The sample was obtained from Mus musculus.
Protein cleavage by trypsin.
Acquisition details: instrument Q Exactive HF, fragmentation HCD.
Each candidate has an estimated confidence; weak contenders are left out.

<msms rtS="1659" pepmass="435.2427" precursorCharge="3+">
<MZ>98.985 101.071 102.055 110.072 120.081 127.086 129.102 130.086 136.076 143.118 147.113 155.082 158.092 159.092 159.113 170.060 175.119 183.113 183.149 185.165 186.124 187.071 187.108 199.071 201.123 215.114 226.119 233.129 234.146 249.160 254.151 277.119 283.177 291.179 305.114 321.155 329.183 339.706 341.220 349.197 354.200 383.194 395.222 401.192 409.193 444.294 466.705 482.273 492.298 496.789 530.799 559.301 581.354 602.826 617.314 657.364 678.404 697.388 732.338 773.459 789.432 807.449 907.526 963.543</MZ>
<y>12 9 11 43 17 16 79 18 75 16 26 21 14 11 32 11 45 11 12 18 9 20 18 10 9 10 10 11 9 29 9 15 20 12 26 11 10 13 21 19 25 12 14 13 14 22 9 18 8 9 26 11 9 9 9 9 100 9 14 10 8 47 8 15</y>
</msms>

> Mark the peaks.
102.055: E immonium
110.072: H immonium
158.092: y1-NH3
159.113: a2
175.119: y1
187.108: b2
226.119: b3-H2O
254.151: internal-PGV
291.179: y5^2
339.706: y6^2
354.200: y10^3
383.194: internal-PGVE
395.222: y7-H2O^2
444.294: y4
482.273: y9^2
530.799: y10^2
581.354: y5
602.826: y12^2
678.404: y6
789.432: y7-H2O
807.449: y7
963.543: y9

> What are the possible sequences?
VSGPGVEPHGVLR 99%